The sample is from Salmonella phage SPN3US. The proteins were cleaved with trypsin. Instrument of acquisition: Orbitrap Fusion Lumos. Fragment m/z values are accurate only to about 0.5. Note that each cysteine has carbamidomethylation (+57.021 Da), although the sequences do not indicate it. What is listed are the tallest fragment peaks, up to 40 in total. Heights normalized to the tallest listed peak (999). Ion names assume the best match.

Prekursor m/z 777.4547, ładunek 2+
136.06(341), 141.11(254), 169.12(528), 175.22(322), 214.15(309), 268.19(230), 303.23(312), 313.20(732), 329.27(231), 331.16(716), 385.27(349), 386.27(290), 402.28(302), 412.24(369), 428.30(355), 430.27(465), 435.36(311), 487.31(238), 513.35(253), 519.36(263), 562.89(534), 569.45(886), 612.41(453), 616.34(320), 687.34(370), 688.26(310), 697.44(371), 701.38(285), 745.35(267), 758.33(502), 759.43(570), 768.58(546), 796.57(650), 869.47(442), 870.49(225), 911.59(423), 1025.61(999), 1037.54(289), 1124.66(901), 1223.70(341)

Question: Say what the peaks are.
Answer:
* 175.22 = y1
* 569.45 = y5
* 697.44 = y6
* 796.57 = y7
* 911.59 = y8
* 1025.61 = y9
* 513.35 = y9++
* 1124.66 = y10
* 562.89 = y10++
* 1223.70 = y11
* 612.41 = y11++
* 331.16 = b4
* 430.27 = b5
* 758.33 = b8
* 214.15 = b3-H2O
* 313.20 = b4-H2O
* 412.24 = b5-H2O
* 402.28 = a5
* 768.58 = prec-H2O++

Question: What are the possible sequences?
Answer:
1) GSSVVVNDVKPLLAR [near certain, 99%]

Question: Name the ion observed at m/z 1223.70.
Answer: The ion observed at m/z 1223.70 is y11. It represents the last 11 residues (VVNDVKPLLAR), charge 1+.

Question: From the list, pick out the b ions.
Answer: b4, b5 and b8.

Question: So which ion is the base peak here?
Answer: m/z 1025.61 corresponds to y9, i.e. the last 9 residues (NDVKPLLAR), charge 1+.